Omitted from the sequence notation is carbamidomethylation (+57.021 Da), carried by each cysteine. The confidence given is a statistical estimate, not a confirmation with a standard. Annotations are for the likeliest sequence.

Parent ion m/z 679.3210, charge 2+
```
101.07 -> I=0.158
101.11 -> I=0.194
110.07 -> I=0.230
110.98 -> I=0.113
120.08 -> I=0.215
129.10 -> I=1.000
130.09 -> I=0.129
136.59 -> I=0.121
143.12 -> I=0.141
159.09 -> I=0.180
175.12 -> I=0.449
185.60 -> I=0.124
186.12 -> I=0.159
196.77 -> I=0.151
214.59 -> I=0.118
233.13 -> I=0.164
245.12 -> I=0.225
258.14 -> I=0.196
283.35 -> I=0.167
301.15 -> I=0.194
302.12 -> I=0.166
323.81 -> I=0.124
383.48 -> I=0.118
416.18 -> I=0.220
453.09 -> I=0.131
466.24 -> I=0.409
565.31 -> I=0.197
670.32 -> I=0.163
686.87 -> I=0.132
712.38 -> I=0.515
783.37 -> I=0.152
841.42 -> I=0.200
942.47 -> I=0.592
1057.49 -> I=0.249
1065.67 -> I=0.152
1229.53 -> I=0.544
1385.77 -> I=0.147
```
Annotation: 175.12: y1; 466.24: y4; 565.31: y5; 712.38: y6; 841.42: y7; 942.47: y8; 1057.49: y9; 1229.53: y11; 186.12: b2; 301.15: b3; 416.18: b4; 245.12: y2-NH3; 101.11: a1; 670.32: parent-H2O²⁺; 120.08: imm. F
Likeliest peptide: KGDDTEFVGFSR [99%]
Monoisotopic mass: 1356.6310 Da; Explained intensity: 52%; Backbone bonds with an ion: 9 of 11; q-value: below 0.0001; Taxon: Dicentrarchus labrax

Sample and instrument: Sampled organism(s): Dicentrarchus labrax. Experimental condition: material: liver; time: 85 days of feeding. The sample was digested using trypsin. Acquired on Q Exactive.